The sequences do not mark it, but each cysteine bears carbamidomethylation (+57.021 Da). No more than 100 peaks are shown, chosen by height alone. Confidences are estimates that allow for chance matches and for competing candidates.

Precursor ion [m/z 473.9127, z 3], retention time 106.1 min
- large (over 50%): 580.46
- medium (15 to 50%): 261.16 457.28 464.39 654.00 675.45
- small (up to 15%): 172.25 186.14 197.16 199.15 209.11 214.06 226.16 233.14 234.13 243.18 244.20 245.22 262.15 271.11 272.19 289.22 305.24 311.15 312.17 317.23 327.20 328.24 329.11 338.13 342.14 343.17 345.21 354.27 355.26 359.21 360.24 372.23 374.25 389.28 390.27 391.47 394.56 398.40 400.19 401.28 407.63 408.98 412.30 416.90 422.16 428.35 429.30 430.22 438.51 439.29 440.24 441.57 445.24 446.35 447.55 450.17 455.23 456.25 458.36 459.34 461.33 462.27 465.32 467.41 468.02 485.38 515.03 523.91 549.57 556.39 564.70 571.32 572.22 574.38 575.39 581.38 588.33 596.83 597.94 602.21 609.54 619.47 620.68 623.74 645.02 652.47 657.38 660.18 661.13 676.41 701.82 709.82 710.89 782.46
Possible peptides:
1) LFLEEISEFHR [almost certain]
Modified residues: none
Molecular formula: C66H98N16O19
Calculated mass: 1418.7194 Da
Backbone bonds with an ion: 5 of 10
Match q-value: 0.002
Protein: Polyketide biosynthesis 3-hydroxy-3-methylglutaryl-ACP synthase PksG (pksG, P40830)
Residues: 404-414
Precursor neutral mass: 1418.716 Da
Residues the ladder does not order: E4-I6, E8-R11
Ions assigned:
a_2: 233.14
b_2-H2O: 243.18
b_2: 261.16
b_3: 374.25
b_7²⁺: 416.90
y_8²⁺: 523.91
y_9²⁺: 580.46
y_10²⁺: 654.00
y_5: 675.45
y_5 isotope: 676.41

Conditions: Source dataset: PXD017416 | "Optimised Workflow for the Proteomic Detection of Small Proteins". This sample is of Bacillus subtilis subsp. subtilis str. 168 origin. Sample conditions: strain: 168 trp+; material: cells; extract: trypsin digest; method: LTQ Orbitrap Elite, CID. Protein digestion was performed with trypsin. Fragment ions were generated by CID. The fragment scans are low resolution (about ±0.5 m/z).